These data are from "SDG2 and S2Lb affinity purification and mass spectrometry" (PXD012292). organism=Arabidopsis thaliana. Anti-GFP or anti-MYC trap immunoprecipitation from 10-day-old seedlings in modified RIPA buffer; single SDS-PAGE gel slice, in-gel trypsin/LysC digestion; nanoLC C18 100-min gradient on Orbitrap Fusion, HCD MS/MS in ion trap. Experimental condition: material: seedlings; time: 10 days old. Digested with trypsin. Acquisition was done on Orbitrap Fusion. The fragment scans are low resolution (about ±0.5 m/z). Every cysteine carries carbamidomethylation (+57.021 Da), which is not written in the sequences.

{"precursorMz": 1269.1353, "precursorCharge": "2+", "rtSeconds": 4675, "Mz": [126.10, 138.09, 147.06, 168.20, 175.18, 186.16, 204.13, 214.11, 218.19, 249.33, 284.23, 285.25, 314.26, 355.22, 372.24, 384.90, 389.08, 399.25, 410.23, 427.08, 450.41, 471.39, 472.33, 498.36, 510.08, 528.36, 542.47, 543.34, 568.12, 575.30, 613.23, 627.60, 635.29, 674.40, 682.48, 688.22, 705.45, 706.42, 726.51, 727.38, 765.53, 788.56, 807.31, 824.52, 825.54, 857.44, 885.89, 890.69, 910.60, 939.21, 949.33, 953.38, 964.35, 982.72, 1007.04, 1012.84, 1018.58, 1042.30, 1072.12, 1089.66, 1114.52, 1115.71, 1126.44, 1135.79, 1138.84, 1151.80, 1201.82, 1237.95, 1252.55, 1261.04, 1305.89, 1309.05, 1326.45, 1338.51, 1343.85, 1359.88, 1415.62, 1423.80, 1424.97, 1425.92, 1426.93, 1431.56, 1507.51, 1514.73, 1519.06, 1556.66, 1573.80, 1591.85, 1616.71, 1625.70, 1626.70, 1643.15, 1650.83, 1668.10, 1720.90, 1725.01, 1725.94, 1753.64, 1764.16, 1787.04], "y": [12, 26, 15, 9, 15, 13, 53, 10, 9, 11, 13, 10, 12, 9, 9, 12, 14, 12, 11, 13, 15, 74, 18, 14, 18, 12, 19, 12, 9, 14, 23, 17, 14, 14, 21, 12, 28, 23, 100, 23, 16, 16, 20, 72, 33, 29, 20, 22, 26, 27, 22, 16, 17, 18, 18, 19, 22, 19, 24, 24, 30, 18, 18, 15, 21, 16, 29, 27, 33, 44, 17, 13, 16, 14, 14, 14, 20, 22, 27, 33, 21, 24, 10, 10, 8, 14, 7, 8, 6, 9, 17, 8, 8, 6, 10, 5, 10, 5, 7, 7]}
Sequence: GAGQIVTWVSDPMHGNTIMAPGGLK
Probability correct: 95%
Mods: none; Chemical formula: C111H177N31O33S2; Theoretical neutral mass: 2536.2566 Da; Error: -0.2 ppm; Cleavages seen: 10 of 24; Stretches of unproven order: G1-G3, V6-W8, S10-D11, P12-N16, T17-M19, P21-L24
Labelled peaks: 147.06 -> y1, 168.20 -> b3-H2O, 186.16 -> b3, 314.26 -> b4, 399.25 -> a5, 410.23 -> b5-NH3, 427.08 -> b5, 471.39 -> y5, 472.33 -> y5 iso1, 498.36 -> a6, 542.47 -> y6, 1114.52 -> b11, 1115.71 -> b11 iso1, 1261.04 -> parent-NH3²⁺, 1423.80 -> y14, 1625.70 -> y16, 1650.83 -> b16, 1725.01 -> y17